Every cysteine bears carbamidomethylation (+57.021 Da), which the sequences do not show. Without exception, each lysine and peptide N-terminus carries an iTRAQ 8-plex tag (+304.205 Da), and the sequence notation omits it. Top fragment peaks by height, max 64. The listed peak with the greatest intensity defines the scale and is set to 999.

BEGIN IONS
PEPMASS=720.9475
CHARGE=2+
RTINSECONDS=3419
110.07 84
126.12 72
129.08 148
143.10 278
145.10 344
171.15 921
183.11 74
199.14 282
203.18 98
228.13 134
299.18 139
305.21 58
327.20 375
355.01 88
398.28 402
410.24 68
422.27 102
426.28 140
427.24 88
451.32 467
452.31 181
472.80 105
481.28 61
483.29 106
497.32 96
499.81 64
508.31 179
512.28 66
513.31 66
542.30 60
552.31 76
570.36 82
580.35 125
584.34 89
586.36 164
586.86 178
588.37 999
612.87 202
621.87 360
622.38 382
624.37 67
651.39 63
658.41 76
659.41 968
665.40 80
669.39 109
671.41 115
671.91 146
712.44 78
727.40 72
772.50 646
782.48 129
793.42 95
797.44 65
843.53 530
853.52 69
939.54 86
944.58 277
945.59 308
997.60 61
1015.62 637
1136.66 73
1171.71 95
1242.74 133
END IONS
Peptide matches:
* LGSPPPHK: 60%
* PRTIM[+15.9949]AK: 5%
Different peptides fit this precursor.
Peaks accounted for (first sequence): 110.07 = Imm-H; 305.21 = intact tag; 451.32 = y1; 512.28 = y7++; 588.37 = y2; 659.41 = b4; 712.44 = precursor-NH3++; 782.48 = y4; 853.52 = b6

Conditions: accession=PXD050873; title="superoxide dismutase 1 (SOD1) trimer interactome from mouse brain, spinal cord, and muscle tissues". Sample species: Mus musculus. The digesting enzyme was trypsin. Which instrument? 5800 TOF/TOF.